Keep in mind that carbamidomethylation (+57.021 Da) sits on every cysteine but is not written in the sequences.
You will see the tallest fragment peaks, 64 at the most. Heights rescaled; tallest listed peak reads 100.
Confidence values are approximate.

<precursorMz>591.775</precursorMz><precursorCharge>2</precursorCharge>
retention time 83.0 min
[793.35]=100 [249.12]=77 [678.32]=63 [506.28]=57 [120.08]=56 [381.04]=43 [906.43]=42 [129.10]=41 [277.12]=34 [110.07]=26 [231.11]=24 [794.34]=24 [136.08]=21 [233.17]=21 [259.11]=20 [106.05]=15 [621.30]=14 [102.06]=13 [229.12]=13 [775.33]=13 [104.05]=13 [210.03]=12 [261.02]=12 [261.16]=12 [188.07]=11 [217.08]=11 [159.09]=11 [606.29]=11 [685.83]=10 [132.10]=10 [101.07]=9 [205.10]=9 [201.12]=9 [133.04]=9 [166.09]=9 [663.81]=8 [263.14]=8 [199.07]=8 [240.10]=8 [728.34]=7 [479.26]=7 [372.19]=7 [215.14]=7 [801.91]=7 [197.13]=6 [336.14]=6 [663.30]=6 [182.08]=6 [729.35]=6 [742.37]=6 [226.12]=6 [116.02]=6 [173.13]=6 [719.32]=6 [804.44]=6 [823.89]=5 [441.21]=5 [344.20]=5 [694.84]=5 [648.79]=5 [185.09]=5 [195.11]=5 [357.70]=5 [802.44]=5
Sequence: EFLDGDSRML
Confidence in the match: 99%
PTMs: none
Elemental formula: C50H79N13O18S
Calculated mass: 1181.5387 Da
Intensity explained: 55%
Protein match: Copine-2 (CPNE2, Q96FN4)
Position in protein: 481-490
Assignments: 102.06 = a1, 104.05 = Imm-M, 120.08 = Imm-F, 132.10 = y1, 201.12 = internal LD-CO, 229.12 = internal LD, 233.17 = internal FL-CO, 249.12 = a2, 259.11 = b2-H2O, 261.16 = internal FL, 263.14 = y2, 277.12 = b2, 372.19 = b3-H2O, 506.28 = y4, 621.30 = y5, 678.32 = y6, 775.33 = y7-H2O, 793.35 = y7, 906.43 = y8

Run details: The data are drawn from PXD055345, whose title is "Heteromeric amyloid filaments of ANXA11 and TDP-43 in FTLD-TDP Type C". The sample material stems from Homo sapiens. The proteins underwent chymotrypsin digestion. Setup: Q Exactive Plus, HCD.